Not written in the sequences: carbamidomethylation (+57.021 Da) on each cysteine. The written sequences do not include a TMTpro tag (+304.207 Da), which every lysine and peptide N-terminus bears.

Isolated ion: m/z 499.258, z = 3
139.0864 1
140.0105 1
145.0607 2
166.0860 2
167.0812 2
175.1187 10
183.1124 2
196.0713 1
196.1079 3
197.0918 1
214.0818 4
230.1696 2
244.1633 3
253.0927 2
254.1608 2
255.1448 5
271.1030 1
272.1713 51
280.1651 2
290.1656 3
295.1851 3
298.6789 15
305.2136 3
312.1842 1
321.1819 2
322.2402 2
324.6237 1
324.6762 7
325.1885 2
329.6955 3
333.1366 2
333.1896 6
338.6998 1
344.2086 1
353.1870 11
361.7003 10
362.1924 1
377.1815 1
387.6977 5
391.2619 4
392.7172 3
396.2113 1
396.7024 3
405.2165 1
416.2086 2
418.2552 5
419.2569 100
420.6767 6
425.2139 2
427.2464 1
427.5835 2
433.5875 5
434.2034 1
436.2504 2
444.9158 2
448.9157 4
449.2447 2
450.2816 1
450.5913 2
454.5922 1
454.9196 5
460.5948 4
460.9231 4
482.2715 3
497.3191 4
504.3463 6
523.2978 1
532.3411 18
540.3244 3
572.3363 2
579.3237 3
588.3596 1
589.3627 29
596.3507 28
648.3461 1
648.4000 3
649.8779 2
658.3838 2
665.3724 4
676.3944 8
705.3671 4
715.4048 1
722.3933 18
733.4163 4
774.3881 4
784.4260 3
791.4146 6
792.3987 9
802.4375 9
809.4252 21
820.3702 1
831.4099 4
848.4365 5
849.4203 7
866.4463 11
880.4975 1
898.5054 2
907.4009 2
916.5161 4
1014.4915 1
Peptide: LNGSDS(+79.97)SK (doubtful) or LNGSDSS(+79.97)K (doubtful)
Precursor neutral mass: 1494.752 Da
Fragment ions under the best match: 820.3702 (y4); 907.4009 (y5); 532.3411 (b2); 589.3627 (b3); 676.3944 (b4); 791.4146 (b5); 722.3933 (y4-H3PO4); 361.7003 (y4-H3PO4++); 809.4252 (y5-H3PO4); 405.2165 (y5-H3PO4++); 866.4463 (y6-H3PO4); 572.3363 (b3-NH3); 658.3838 (b4-H2O); 774.3881 (b5-NH3); 504.3463 (a2); 648.4000 (a4); 305.2136 (cleaved tag)

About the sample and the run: Sample organism: Homo sapiens. Recorded for this sample: run type: fraction series; extract: Fe-NTA phosphopeptide enrichment; fraction: 14. Proteolysis was carried out with trypsin. Instrument = Orbitrap Ascend; fragmentation = HCD.